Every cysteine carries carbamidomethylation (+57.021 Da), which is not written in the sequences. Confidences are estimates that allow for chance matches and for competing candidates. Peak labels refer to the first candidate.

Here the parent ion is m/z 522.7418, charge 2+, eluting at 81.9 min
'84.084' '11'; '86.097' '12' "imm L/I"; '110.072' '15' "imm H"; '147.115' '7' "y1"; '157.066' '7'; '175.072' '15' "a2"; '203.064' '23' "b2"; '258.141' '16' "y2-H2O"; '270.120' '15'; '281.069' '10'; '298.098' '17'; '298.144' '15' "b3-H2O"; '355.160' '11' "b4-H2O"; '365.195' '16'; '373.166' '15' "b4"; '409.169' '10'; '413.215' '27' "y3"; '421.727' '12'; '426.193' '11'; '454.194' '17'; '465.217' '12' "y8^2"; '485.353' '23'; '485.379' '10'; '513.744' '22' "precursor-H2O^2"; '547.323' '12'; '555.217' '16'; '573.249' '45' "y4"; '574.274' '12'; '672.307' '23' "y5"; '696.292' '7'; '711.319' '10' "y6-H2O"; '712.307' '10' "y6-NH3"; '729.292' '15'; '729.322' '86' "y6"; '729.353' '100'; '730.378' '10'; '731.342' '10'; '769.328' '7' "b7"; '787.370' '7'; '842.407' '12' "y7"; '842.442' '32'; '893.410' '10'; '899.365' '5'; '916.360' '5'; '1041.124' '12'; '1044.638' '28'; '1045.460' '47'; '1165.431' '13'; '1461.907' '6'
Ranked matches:
- DSLGVCHEK (0.99)
Chemical formula: C42H69N13O16S
Intensity explained: 43%
Backbone bonds with an ion: 8 of 8
Measured neutral mass: 1043.469 Da
Order not shown by the fragments: none

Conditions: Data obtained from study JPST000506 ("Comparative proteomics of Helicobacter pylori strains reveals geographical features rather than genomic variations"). Conditions of this sample: organism: Helicobacter pylori. The enzyme used for digestion was trypsin.